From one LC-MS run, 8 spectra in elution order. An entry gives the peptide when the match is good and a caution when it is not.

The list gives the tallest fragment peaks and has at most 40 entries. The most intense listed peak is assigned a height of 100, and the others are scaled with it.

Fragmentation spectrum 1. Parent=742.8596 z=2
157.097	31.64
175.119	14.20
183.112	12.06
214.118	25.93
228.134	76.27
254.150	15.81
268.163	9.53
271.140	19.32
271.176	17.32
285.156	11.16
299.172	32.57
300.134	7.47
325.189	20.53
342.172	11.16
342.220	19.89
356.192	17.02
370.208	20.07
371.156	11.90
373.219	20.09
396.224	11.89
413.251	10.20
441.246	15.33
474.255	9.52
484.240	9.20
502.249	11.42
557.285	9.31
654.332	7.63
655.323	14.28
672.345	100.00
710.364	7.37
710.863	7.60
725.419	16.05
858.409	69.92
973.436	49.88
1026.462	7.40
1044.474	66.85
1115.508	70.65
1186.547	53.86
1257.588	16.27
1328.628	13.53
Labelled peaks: 672.345 y5, 228.134 b3, 1115.508 y10, 858.409 y7, 1044.474 y9, 1186.547 y11, 973.436 y8, 299.172 b4, 157.097 b2, 214.118 int(AAA), 373.219 y3, 370.208 b5, 271.176 a4, 356.192 y3-NH3, 1257.588 y12, 441.246 b6, 655.323 y5-NH3, 175.119 y1, 1328.628 y13, 285.156 int(AAAA), 413.251 a6, 557.285 y4-H2O, 654.332 y5-H2O, 300.134 int(PW(ox)), 1026.462 y9-H2O
Proposed sequence: GVAAAAADGEPW(ox)PTR
Probability: 70%
Not ruled out: something else [30%]
Measured neutral mass: 1483.705 Da

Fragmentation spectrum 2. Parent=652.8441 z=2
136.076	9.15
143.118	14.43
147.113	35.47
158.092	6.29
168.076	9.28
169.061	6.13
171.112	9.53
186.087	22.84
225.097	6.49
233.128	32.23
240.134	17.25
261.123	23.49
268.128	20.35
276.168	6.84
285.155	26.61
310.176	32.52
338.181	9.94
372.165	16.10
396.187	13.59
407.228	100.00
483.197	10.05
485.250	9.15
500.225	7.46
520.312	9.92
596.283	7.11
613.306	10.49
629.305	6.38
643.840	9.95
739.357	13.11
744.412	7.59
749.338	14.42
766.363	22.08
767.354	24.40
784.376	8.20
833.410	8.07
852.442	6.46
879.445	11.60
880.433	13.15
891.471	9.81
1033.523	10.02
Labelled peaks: 407.228 y3, 147.113 y1, 310.176 y2, 233.128 int(PY-CO), 285.155 b3, 261.123 int(PY), 186.087 b2, 766.363 b7-H2O, 268.128 b3-NH3, 372.165 int(FSH), 396.187 b4-NH3, 880.433 b8-NH3, 879.445 b8-H2O, 338.181 int(SHI), 520.312 y4, 891.471 y7, 168.076 b2-H2O, 136.076 imm. Y, 485.250 int(FSHI), 784.376 b7, 500.225 int(QFSH), 225.097 int(SH), 629.305 b6-H2O, 158.092 a2, 169.061 b2-NH3
Proposed sequence: QGVQFSHIPYK with an M+1 precursor
Probability: 99%
Not ruled out: none
Theoretical neutral mass: 1302.6721 Da | Backbone bonds with an ion: 7 of 10 | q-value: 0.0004 | Protein match: Extra-cytoplasmic Solute Receptor (bug, Q1LMA5) | Protein's organism: Cupriavidus metallidurans | Measured neutral mass: 1303.674 Da (M+1 peak)

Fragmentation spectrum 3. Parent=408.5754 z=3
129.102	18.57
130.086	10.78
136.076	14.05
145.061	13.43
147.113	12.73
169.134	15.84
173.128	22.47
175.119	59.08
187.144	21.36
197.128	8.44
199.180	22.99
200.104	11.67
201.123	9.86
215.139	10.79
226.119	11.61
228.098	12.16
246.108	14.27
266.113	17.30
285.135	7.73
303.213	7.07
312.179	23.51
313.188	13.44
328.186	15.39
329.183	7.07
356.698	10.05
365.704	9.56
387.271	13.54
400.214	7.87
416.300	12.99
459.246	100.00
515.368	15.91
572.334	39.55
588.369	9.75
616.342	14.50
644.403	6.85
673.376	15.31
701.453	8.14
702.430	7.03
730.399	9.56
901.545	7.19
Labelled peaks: 129.102 y1-H2O, 515.368 y4, 416.300 y3, 147.113 y1, 130.086 y1-NH3, 901.545 y8, 303.213 y2, 644.403 y5
Proposed sequence: PPQVSAEVLRK
Probability: 90%
Not ruled out: none
Theoretical neutral mass: 1222.7034 Da | Precursor mass error: +0.8 ppm | Backbone bonds with an ion: 6 of 10 | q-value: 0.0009 | Protein match: Chaperone protein DnaK (dnaK, O33522) | Protein's organism: Cupriavidus metallidurans | Measured neutral mass: 1222.704 Da | Termini: one end was not made by the enzyme

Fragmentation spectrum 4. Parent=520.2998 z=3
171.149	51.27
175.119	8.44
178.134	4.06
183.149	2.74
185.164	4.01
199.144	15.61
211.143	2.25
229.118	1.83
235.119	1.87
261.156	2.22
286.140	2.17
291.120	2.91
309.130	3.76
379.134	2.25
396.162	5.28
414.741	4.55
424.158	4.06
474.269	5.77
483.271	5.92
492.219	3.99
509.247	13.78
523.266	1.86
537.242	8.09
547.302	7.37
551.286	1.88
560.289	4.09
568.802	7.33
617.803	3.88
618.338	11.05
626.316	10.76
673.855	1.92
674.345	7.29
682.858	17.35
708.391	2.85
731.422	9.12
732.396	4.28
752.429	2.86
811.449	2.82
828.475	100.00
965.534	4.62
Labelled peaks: none made
Proposed sequence: unidentified
Measured neutral mass: 1557.878 Da

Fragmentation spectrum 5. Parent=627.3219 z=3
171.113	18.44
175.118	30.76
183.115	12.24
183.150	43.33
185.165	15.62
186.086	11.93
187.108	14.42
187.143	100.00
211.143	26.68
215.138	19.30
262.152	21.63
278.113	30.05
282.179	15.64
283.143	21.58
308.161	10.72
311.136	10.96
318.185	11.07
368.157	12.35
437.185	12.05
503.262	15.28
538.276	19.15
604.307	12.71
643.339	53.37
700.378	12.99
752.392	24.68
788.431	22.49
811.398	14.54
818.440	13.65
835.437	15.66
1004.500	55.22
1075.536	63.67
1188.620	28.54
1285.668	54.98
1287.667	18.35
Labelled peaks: 1075.536 y9, 1004.500 y8, 1285.668 y11, 643.339 y11^2, 183.150 int(PL-CO), 175.118 y1, 278.113 int(YN), 1188.620 y10, 211.143 int(PL), 788.431 y6, 283.143 int(FY-CO), 538.276 y9^2, 171.113 b2, 282.179 int(PLA), 368.157 int(GFY), 318.185 b3, 311.136 int(FY)
Proposed sequence: IGFYNPLASEK(cam)EEGLR
Probability: 65%
Not ruled out: something else [35%]
Measured neutral mass: 1878.944 Da

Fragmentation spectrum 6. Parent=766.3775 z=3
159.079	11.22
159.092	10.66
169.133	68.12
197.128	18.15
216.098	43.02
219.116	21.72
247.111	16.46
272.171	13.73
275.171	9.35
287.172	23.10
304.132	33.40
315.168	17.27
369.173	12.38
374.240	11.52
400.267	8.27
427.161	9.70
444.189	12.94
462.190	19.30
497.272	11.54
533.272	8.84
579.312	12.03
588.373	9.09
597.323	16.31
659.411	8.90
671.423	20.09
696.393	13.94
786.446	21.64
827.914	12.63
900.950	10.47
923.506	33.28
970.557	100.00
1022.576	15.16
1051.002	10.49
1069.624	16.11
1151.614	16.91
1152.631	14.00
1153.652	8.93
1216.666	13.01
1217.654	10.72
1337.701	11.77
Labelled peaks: 169.133 a2, 923.506 y8, 786.446 y7, 671.423 y6, 197.128 b2, 1151.614 y10, 1022.576 y9, 272.171 y2, 444.189 int(QWE), 369.173 b4, 1337.701 y11, 159.092 imm. W, 1051.002 y18^2, 900.950 y15^2, 400.267 y3
Proposed sequence: PVGDQFGMQWEVHDATVKPR
Probability: 99%
Not ruled out: none
Theoretical neutral mass: 2296.1059 Da | Precursor mass error: +2.1 ppm | Backbone bonds with an ion: 11 of 19 | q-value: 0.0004 | Protein match: Formyltetrahydrofolate deformylase (purU, Q1LL61) | Protein's organism: Cupriavidus metallidurans | Measured neutral mass: 2296.111 Da | Termini: one end was not made by the enzyme

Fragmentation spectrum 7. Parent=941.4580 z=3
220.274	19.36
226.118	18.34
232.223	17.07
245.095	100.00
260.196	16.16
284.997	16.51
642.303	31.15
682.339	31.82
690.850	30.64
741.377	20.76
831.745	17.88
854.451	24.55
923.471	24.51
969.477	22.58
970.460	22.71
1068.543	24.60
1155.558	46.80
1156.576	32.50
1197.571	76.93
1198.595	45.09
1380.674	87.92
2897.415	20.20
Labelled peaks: 245.095 int(PM(ox)), 1380.674 y13, 1197.571 b11, 1155.558 y11, 682.339 y13-NH3^2, 642.303 b6, 690.850 y13^2, 1068.543 b10, 854.451 b8, 969.477 b9, 741.377 b7, 226.118 int(PQ), 260.196 y2
Proposed sequence: GQYGHVVLDVEPM(ox)PQGGGYEFVDAIK with an M+1 precursor
Probability: 85%
Not ruled out: something else [15%]
Theoretical neutral mass: 2820.3429 Da | Backbone bonds with an ion: 9 of 25 | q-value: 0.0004 | Protein match: Elongation factor G 2 (fusA2, Q1LAN7) | Protein's organism: Cupriavidus metallidurans | Measured neutral mass: 2821.352 Da (M+1 peak)

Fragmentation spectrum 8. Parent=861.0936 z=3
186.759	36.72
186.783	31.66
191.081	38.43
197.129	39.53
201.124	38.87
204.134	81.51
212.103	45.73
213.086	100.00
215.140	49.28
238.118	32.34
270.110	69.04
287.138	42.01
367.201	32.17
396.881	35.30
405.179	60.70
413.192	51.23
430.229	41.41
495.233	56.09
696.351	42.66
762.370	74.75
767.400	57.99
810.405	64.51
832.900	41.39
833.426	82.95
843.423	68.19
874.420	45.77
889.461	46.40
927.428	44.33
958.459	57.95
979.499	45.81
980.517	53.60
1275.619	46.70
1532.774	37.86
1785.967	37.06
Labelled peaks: 204.134 y2, 270.110 int(PDG), 810.405 y7, 980.517 y9, 1275.619 y12, 1532.774 y15, 238.118 b3-H2O, 367.201 y3
Proposed sequence: SAPDGYTLLMGTVGTHGIN(deam)QSLYGK
Probability: 50%
Not ruled out: SAPDGYTLLMGTVGTHGINQ(deam)SLYGK [35%]
Protein match: Extra-cytoplasmic Solute Receptor protein (bug, Q1LIK9) | Protein's organism: Cupriavidus metallidurans | Measured neutral mass: 2580.259 Da

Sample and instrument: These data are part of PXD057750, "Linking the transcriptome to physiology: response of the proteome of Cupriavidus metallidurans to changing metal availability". Sample from Cupriavidus metallidurans CH34. Sample conditions: medium: Tris-buffered mineral salt medium with sodium gluconate. Protease: trypsin. Spectra from Orbitrap Exploris 480, fragmentation method HCD.